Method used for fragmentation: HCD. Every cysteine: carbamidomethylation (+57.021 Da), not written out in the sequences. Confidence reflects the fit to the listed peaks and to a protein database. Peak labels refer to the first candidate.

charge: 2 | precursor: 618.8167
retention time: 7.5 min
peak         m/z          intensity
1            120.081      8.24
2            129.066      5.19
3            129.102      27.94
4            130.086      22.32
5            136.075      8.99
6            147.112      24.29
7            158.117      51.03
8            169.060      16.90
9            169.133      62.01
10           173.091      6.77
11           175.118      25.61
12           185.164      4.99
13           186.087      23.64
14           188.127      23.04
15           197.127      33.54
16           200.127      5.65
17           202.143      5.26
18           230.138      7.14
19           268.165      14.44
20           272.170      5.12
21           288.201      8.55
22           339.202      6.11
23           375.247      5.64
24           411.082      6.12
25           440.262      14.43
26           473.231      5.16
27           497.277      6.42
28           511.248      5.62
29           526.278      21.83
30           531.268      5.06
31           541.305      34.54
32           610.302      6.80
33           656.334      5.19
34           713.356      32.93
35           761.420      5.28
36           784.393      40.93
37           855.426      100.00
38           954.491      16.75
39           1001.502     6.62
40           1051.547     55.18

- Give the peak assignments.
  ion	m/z
y1 +R	175.118
y2 +P	272.170
y4 +PA	440.262
y5 +T	541.305
y6 +D	656.334
y7 +G	713.356
y8 +A	784.393
y9 +A	855.426
y10 +V	954.491
y11 +P	1051.547
y11++	526.278
b2 +GQ	186.087
b2-NH3	169.060
prec-NH3++	610.302
int. AG	129.066
int. PV-CO	169.133
int. PV	197.127
int. PVA	268.165
int. PVAA	339.202
int. PVAAGD	511.248

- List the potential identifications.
  GQPVAAGDTPAPR
Chance of being right: 99%
Also possible: none in contention